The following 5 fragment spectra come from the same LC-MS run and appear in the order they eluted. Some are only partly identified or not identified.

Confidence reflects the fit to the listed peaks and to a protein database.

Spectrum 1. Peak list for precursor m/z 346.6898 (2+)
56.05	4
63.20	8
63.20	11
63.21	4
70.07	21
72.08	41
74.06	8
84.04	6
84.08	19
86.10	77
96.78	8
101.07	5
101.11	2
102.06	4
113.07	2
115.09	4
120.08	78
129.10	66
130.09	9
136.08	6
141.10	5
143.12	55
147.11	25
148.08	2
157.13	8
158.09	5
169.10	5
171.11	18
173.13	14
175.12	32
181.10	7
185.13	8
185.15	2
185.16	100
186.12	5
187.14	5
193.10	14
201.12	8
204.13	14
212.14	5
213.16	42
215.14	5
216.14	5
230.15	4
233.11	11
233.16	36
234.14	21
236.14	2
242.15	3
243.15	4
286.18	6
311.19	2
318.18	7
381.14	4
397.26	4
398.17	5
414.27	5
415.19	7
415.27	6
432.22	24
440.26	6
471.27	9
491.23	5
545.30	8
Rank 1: [Carbamidomethyl]-LFGGGGK
Estimated confidence: 0.35
Precursor neutral mass: 691.365 Da
Assigned peaks: 84.08 [imm K-17], 86.10 [imm L/I], 101.11 [imm K], 120.08 [imm F], 129.10 [y1-18], 130.09 [y1-17], 143.12 [a1], 147.11 [y1], 171.11 [b1], 186.12 [y2-18], 204.13 [y2], 318.18 [b2], 432.22 [b4]

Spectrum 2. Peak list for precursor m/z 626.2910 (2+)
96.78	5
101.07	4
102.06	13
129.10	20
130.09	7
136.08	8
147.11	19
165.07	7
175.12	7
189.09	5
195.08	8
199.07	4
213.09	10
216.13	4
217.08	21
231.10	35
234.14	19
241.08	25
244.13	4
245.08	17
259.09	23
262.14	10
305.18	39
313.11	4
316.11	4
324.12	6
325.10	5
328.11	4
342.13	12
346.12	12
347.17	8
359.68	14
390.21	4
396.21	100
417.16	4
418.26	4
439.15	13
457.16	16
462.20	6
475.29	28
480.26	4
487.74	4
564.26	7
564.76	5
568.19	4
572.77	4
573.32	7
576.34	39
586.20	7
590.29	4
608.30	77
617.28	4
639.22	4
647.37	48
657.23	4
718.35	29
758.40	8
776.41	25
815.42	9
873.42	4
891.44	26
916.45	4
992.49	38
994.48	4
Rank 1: EETDEATGIASK picked at isotope +1
Estimated confidence: 0.99
Theoretical neutral mass: 1249.5674 Da
Precursor neutral mass: 1250.567 Da (M+1 peak)
Stretches of unproven order: none
Assigned peaks: 102.06 [a1], 129.10 [y1-18], 130.09 [y1-17], 147.11 [y1], 189.09 [TD-28 internal], 199.07 [TD-18 internal], 216.13 [y2-18], 217.08 [TD internal], 231.10 [a2], 234.14 [y2], 241.08 [b2-18], 245.08 [DE internal], 259.09 [b2], 305.18 [y3], 316.11 [DEA internal], 328.11 [ETD-18 internal], 342.13 [b3-18], 346.12 [ETD internal], 417.16 [TDEA internal], 418.26 [y4], 457.16 [b4-18], 475.29 [y5], 487.74 [y10-18^2], 576.34 [y6], 586.20 [b5-18], 617.28 [prec-17^2], 647.37 [y7], 657.23 [b6-18], 758.40 [y8-18], 776.41 [y8], 891.44 [y9], 992.49 [y10]

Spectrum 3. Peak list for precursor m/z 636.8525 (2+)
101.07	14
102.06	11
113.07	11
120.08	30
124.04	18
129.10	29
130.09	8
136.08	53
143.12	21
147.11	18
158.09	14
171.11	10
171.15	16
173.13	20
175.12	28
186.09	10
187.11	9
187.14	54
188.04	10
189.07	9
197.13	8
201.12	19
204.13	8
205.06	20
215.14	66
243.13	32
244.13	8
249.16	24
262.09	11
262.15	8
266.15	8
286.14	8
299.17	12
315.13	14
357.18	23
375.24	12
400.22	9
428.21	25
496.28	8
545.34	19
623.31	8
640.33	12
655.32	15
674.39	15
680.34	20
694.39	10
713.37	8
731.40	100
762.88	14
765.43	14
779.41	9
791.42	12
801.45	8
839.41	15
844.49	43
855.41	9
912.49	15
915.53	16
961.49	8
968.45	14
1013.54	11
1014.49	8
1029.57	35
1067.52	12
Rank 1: IENALGDAILSR picked at isotope +1
Estimated confidence: 0.99
Theoretical neutral mass: 1270.6881 Da
Precursor neutral mass: 1271.690 Da (M+1 peak)
Stretches of unproven order: I1-E2, D7-I9
Assigned peaks: 102.06 [imm E], 158.09 [y1-17], 175.12 [y1], 215.14 [a2], 243.13 [b2], 262.15 [y2], 286.14 [LGD internal], 299.17 [NAL internal], 315.13 [ENA internal], 357.18 [b3], 375.24 [y3], 400.22 [a4], 428.21 [b4], 674.39 [y6], 731.40 [y7], 844.49 [y8], 915.53 [y9], 1029.57 [y10]

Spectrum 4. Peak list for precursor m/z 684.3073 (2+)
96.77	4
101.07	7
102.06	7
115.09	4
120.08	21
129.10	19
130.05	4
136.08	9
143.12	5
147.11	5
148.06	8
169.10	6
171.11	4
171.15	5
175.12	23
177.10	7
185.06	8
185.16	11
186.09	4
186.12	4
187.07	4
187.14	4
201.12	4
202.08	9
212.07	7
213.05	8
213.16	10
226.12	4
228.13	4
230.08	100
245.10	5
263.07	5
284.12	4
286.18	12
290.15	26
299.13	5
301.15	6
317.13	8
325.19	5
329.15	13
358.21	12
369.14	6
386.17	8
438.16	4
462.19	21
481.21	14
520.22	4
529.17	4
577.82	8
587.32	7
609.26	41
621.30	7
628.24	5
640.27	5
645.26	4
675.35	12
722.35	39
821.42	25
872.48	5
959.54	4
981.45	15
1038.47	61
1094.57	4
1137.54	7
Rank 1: DNVGC[Carbamidomethyl]VIFGDDR picked at isotope +1
Estimated confidence: 0.99
Theoretical neutral mass: 1365.5983 Da
Precursor neutral mass: 1366.600 Da (M+1 peak)
Stretches of unproven order: D1-N2, G9-D10
Assigned peaks: 120.08 [imm F], 175.12 [y1], 185.16 [VI-28 internal], 202.08 [a2], 212.07 [b2-18], 213.05 [b2-17], 213.16 [VI internal], 230.08 [b2], 290.15 [y2], 301.15 [a3], 317.13 [VGC[Carbamidomethyl] internal], 329.15 [b3], 369.14 [b4-17], 386.17 [b4], 462.19 [y4], 529.17 [b5-17], 609.26 [y5], 628.24 [b6-17], 722.35 [y6], 821.42 [y7], 981.45 [y8], 1038.47 [y9], 1137.54 [y10]

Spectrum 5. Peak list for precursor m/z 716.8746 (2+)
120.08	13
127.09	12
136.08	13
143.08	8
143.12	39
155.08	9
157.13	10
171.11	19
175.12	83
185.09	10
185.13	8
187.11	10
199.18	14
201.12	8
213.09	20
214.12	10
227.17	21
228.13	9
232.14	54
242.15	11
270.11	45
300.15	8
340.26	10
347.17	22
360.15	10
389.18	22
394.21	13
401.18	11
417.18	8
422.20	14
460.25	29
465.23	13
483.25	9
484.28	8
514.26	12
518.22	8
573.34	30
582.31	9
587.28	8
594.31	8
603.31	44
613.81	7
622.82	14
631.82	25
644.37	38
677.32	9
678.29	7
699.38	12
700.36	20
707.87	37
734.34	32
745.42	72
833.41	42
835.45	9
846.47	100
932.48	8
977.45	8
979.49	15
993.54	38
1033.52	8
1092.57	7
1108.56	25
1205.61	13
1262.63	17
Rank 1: GLGPDFTTALLN[Deamidated]GR
Estimated confidence: 0.99
Theoretical neutral mass: 1431.7358 Da
Precursor neutral mass: 1431.735 Da
Stretches of unproven order: G1-L2
Assigned peaks: 120.08 [imm F], 127.09 [GP-28 internal], 143.12 [a2], 155.08 [GP internal], 157.13 [AL-28 internal], 171.11 [b2], 175.12 [y1], 185.09 [PD-28 internal], 185.13 [AL internal], 199.18 [LL-28 internal], 213.09 [PD internal], 227.17 [LL internal], 228.13 [b3], 232.14 [y2], 270.11 [GPD internal], 347.17 [y3], 360.15 [PDF internal], 417.18 [GPDF internal], 422.20 [b5-18], 460.25 [y4], 573.34 [y5], 587.28 [b6], 594.31 [y11-18^2], 603.31 [y11^2], 622.82 [y12-18^2], 631.82 [y12^2], 644.37 [y6], 707.87 [prec-18^2], 745.42 [y7], 846.47 [y8], 993.54 [y9], 1108.56 [y10], 1205.61 [y11], 1262.63 [y12]

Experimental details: Digestion: trypsin. The spectra come from Q Exactive, and fragmentation was by HCD.